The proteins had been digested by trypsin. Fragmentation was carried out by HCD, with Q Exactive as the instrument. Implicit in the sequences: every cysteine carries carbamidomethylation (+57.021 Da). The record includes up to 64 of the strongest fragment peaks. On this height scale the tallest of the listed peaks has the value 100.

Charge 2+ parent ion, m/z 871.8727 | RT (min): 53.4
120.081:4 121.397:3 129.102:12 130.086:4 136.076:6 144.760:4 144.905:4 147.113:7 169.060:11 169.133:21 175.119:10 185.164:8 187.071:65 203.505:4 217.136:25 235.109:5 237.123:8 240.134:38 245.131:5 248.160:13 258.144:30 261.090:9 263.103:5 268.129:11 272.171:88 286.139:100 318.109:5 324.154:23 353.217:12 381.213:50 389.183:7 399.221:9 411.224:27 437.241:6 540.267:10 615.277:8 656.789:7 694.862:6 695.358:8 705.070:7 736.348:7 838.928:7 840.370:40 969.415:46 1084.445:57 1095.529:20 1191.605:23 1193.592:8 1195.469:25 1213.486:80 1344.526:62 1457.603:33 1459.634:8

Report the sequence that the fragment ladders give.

Precursor neutral mass is 1741.731 Da (m/z 871.8727, charge state 2+).

Reading the y ions from the C-terminus, with water plus a proton (19.018) as the start:
y1 147.113: +128.095 = K
y2 248.160: +101.047 = T
y3 411.224: +163.064 = Y
y4 540.267: +129.043 = E
y? 840.370: +300.103 = tentatively H + Y, or N + W, order unknown
y? 969.415: +129.045 = E
y? 1084.445: +115.030 = D
y? 1213.486: +129.041 = E
y? 1344.526: +131.040 = M
y? 1457.603: +113.077 = L/I
Delta mass, final y ion to intact peptide (MH+): 285.14 = tentatively E + R, or V + W, order unknown

b ladder, starting at 1.007 for a proton, read from the N-terminus:
b? 187.071: +186.064 = tentatively W, or A + D, or E + G, order unknown
b? 286.139: +99.068 = V
b? 399.221: +113.082 = L/I

Reading, N- to C-terminus: {186.064}VLMEDE{300.103}EYTK (unresolved stretches are given as masses). Read L as L or I.

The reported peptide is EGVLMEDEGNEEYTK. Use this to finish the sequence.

- EG: calculated 186.064, observed 186.064
- GNE: calculated 300.107, observed 300.103
Whole peptide: calculated 1741.735 Da, measured 1741.731.

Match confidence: near certain
Marked peaks:
| m/z | ion |
|---|---|
| 147.11 | y1 |
| 248.16 | y2 |
| 411.22 | y3 |
| 540.27 | y4 |
| 840.37 | y7 |
| 969.42 | y8 |
| 1084.45 | y9 |
| 1213.49 | y10 |
| 1344.53 | y11 |
| 1457.60 | y12 |
| 187.07 | b2 |
| 286.14 | b3 |
| 399.22 | b4 |
| 129.10 | y1-H2O |
| 130.09 | y1-NH3 |
| 1195.47 | y10-H2O |
| 169.06 | b2-H2O |
| 268.13 | b3-H2O |
| 381.21 | b4-H2O |
| 258.14 | a3 |
| 217.14 | internal-LM-CO |
| 245.13 | internal-LM |
| 261.09 | internal-ME |
| 136.08 | Y immonium |